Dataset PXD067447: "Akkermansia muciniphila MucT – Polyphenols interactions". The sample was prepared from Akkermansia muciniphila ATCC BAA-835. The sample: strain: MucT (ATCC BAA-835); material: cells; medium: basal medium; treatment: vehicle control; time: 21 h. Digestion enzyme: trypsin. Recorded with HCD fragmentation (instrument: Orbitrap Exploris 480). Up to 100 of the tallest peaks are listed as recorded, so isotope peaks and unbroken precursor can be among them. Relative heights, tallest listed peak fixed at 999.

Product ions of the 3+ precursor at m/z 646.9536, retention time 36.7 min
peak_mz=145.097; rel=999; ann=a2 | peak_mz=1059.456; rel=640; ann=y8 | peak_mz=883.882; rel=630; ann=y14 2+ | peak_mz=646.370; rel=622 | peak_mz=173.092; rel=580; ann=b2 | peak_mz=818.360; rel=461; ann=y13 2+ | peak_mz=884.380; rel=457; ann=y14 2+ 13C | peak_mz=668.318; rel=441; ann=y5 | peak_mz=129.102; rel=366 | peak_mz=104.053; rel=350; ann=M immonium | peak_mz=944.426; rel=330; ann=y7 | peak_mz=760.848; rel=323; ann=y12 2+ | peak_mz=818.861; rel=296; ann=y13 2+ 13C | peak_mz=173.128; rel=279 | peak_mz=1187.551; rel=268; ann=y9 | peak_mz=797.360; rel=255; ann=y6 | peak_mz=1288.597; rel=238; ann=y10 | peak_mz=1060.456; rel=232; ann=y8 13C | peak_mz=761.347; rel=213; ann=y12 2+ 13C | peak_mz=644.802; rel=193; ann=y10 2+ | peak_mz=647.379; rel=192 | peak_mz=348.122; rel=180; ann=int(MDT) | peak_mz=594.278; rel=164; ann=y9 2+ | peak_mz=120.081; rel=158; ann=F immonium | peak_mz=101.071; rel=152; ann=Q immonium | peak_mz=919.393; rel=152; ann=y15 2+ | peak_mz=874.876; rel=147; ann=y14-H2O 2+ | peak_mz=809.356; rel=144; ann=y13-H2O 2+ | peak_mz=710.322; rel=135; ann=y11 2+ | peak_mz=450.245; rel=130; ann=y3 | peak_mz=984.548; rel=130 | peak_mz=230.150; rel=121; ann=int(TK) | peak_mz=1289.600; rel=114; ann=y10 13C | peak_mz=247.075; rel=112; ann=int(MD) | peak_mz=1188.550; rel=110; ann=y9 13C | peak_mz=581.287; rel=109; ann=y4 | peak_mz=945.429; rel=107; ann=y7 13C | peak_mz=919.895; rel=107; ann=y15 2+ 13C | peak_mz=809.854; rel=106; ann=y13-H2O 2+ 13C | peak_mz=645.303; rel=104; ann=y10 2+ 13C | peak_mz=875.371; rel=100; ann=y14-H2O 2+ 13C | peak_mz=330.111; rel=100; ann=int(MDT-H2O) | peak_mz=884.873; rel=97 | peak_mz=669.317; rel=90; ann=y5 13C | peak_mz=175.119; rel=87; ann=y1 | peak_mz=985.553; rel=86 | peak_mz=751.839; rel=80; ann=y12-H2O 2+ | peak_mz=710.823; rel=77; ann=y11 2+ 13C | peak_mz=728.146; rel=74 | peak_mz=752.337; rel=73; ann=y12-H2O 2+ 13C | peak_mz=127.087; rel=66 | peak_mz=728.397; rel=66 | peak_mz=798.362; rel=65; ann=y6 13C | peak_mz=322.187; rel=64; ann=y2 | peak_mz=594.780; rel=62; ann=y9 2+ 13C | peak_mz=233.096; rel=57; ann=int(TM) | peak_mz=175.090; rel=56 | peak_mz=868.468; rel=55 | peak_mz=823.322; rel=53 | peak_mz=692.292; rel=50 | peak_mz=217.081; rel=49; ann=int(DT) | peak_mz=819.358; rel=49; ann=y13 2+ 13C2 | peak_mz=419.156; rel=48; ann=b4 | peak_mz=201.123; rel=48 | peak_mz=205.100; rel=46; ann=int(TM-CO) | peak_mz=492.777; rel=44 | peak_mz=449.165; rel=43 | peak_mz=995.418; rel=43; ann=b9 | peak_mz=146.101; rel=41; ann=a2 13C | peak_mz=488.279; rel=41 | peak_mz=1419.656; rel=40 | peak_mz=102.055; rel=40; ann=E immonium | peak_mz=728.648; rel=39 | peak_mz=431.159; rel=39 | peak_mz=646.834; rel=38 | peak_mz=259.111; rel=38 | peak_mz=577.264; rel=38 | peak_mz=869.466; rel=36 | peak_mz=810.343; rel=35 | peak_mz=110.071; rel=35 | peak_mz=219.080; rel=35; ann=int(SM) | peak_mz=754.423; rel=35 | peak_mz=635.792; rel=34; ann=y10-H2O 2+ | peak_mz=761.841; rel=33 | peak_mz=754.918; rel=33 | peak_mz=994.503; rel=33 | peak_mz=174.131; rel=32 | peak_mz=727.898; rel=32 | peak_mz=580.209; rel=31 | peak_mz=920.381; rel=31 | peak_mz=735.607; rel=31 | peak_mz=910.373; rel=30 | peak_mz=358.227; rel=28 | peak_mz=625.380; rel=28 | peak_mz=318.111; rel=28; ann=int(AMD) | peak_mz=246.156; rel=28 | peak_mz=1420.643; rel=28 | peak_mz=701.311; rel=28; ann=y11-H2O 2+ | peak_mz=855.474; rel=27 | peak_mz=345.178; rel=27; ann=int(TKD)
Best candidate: TAMDTMTKDFESMQFR
Estimated probability: 99%
Modifications: none
Formula: C81H127N21O28S3
Matched intensity: 77%
Backbone bonds with an ion: 15 of 15
Source protein: Prepilin-type N-terminal cleavage/methylation domain-containing protein (Amuc_1525, B2ULF9)
Residues: 57-72
Measured neutral mass: 1937.839 Da
Order not fixed by the main ion series: none